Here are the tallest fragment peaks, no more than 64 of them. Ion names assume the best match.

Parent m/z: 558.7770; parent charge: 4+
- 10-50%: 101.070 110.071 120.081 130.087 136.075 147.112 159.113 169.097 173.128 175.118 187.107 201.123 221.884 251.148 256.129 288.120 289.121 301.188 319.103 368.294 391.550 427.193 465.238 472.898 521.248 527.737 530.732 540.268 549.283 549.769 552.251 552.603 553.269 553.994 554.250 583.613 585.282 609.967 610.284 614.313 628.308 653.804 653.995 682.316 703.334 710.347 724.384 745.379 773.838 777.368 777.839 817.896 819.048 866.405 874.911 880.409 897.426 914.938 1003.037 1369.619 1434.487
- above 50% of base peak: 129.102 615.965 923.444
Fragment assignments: y1 at 147.112; y3 at 301.188; y10^2+ at 585.282; y11^2+ at 653.804; y12^2+ at 710.347; y14^2+ at 817.896; y15^2+ at 874.911; y15^3+ at 583.613; y16^2+ at 923.444; y16^3+ at 615.965; b2 at 187.107; y1-18 at 129.102; y1-17 at 130.087; y15-17^2+ at 866.405; y16-17^2+ at 914.938; b2-18 at 169.097; b3-18 at 256.129; b13-18^2+ at 682.316; a2 at 159.113; int SL-28 at 173.128; int SL at 201.123; int IH at 251.148; int SAE at 288.120; int PNSQ at 427.193; imm Q at 101.070; imm H at 110.071
Best hit: VSSLPNSQIHC[Carbamidomethyl]SAEQRHPGK
Probability correct: 90%
Formula: C92H150N32O31S
Mass error: -3.4 ppm
Measured neutral mass: 2231.079 Da

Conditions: Recorded for this sample: run type: standard. The method of fragmentation was HCD. Origin: chemical peptide synthesis.